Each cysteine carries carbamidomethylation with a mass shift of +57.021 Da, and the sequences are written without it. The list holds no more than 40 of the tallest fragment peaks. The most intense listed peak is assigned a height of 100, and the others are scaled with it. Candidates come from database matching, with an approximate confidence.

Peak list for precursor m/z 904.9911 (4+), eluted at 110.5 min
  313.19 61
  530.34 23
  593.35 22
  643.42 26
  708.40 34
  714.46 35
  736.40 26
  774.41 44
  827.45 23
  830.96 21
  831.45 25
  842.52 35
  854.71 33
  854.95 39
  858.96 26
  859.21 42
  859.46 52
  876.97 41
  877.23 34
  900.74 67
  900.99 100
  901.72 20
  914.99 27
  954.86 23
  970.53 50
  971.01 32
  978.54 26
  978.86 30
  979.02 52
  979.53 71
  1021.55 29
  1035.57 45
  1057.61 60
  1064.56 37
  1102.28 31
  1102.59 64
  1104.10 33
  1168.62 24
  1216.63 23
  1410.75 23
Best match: LAQLEEAKQASIQHIQNAIDTEKSQQALVQKR [high, 99%]
Modified residues: none
Formula: C154H262N48O52
Calculated monoisotopic mass: 3615.9333 Da
Mass error: +0.6 ppm
Bond coverage: 18 of 31
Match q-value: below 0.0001
Source protein: ATP synthase peripheral stalk subunit b, mitochondrial (ATP5PB, P24539)
Position in protein: 132-163
Species: Homo sapiens
Observed mass: 3615.935 Da
Stretches of unproven order: K8-Q13, N17-D20, T21-E22, S24-Q25, V29-R32
Ions assigned: 530.34: y4+; 643.42: y5+; 714.46: y6+; 842.52: y7+; 1057.61: y9+; 593.35: y10++; 708.40: y12++; 914.99: y16++; 979.02: y17++; 1035.57: y18++; 1104.10: y19++; 736.40: y19+++; 954.86: y25+++; 978.54: y26+++; 1021.55: y27+++; 1064.56: y28+++; 858.96: y30++++; 1168.62: y31+++; 313.19: b3+; 1410.75: b13+; 774.41: b14++; 830.96: b15++; 1216.63: b22++; 900.74: precursor-NH3++++; 831.45: b15++ M+1; 859.21: y30++++ M+1; 859.46: y30++++ M+2; 900.99: precursor-NH3++++ M+1; 979.53: y17++ M+1

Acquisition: The study covers Homo sapiens and Mus musculus. Protease: trypsin. The mass spectrometer was Q Exactive.